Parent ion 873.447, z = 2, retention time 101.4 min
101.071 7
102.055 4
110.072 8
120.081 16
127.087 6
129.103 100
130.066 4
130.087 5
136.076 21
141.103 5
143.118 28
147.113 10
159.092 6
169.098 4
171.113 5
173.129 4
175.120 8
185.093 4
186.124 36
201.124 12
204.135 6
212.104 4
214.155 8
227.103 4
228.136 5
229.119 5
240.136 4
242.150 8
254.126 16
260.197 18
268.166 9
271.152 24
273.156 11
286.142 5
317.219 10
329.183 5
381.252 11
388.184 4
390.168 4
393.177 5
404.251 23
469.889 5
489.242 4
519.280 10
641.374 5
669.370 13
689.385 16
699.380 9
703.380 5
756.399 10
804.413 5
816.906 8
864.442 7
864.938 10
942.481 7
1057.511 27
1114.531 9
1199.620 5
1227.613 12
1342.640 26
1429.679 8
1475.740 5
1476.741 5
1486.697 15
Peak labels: 260.20 y2+ +KL, 317.22 y3+ +G, 404.25 y4+ +S, 519.28 y5+ +D, 689.39 y7+ +GL, 804.41 y8+ +D, 1475.74 y14+, 271.15 b2+ +NR, 669.37 b6+, 756.40 b7+ +S, 942.48 b8+ +W, 1057.51 b9+ +D, 1114.53 b10+ +G, 1227.61 b11+ +L, 1342.64 b12+ +D, 1429.68 b13+ +S, 1486.70 b14+ +G, 254.13 b2-NH3+, 641.37 a6+, 1199.62 a11+, 864.44 precursor-H2O++, 864.94 precursor-NH3++, 273.16 int SGK, 286.14 int PTS, 388.18 int DSGK, 159.09 W immonium, 1476.74 y14+ iso1
Likeliest peptide: NRPTSISWDGLDSGKL
Posterior probability: 0.99
Could also be: none in contention
Share of listed intensity explained: 44%; Cleavages seen: 10 of 15; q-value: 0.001; Organism: Homo sapiens; Observed mass: 1744.879 Da; Residues the ladder does not order: N1-R2, P3-I6, K15-L16

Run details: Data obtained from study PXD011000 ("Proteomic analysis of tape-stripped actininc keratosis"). The biological source of the sample is Homo sapiens. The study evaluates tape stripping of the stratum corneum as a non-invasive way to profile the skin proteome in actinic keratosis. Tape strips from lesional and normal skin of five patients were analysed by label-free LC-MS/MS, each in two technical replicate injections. Tape-stripped stratum corneum; RapiGest extraction with sonication and heating, TCEP reduction, iodoacetamide alkylation, trypsin digestion, Oasis HLB desalting; label-free LC-MS/MS on Q Exactive. Recorded for this sample: material: skin stratum corneum (tape strip); clinical group: actinic keratosis lesion. The digesting enzyme was trypsin. Mass spectrometer Q Exactive, fragmentation HCD.